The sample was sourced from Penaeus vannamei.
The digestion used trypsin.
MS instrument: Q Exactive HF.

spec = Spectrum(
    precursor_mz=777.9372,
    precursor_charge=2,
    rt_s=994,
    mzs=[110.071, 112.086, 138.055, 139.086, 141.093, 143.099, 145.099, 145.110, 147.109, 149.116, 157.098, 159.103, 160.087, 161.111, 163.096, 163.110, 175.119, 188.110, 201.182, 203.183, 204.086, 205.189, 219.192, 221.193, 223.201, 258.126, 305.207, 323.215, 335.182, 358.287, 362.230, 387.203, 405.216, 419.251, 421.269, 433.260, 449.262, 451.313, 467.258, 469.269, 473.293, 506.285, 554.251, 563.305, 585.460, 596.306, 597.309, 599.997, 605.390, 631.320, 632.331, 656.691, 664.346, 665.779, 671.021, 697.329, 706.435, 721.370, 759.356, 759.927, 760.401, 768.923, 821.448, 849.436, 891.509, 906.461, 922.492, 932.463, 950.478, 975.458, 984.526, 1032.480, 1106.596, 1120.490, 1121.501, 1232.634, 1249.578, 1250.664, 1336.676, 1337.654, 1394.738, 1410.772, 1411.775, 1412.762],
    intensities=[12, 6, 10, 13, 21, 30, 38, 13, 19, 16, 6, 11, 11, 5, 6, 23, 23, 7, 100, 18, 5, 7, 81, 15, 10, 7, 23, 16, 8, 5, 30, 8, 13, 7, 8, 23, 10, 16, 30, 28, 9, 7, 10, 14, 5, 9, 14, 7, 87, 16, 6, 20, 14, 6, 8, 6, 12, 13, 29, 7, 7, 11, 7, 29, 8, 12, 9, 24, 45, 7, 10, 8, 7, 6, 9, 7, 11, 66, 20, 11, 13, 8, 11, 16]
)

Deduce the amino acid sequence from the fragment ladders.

Neutral mass 1553.860 Da (precursor m/z 777.9372, 2+).

Starting from water plus a proton (19.018), the y series reads from the C-terminus:
y1 451.313: +432.295 = K(+304.21)
y3 605.390: +154.077 = maybe G + P; order not shown
y4 706.435: +101.045 = T
y? 891.509: +185.074 = maybe A + N, or G + Q; order not shown
y? 1106.596: +215.087 = maybe N + T, or Q + S; order not shown
Step from the final y ion to the whole peptide (MH+): 448.27 = maybe G + S, after taking off the terminal +304.21; order not shown

b ions read from the N-terminal end; the starting point is a proton (1.007):
b1 362.230: +361.223 = G with the terminal +304.21
b2 449.262: +87.032 = S
b3 506.285: +57.023 = G
b4 563.305: +57.020 = G
b5 664.346: +101.041 = T
b6 721.370: +57.024 = G
b? 849.436: +128.066 = maybe Q, or A + G; order not shown
b? 950.478: +101.042 = T
Subtract the last b ion from the whole peptide (MH+, less water): 586.38 = a gap that this step does not resolve

That gives [iTRAQ8plex]-GSGGTG{128.066}T{154.077}K[iTRAQ8plex]; these steps do not settle the rest.

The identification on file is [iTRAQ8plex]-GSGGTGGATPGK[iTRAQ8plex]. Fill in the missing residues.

- GA: calculated 128.059, observed 128.066
- PG: calculated 154.074, observed 154.077
Whole peptide: calculated 1553.862 Da, measured 1553.860.

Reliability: 99%
Labelled peaks: 451.313 y_1+ +K[iTRAQ8plex], 605.390 y_3+ +PG, 706.435 y_4+ +T, 891.509 y_7+ +GGA, 1106.596 y_10+ +GGT, 362.230 b_1+ +[iTRAQ8plex]-G, 449.262 b_2+ +S, 506.285 b_3+ +G, 563.305 b_4+ +G, 664.346 b_5+ +T, 721.370 b_6+ +G, 849.436 b_8+ +GA, 950.478 b_9+ +T, 932.463 b_9-H2O+, 421.269 a_2+, 768.923 p-H2O++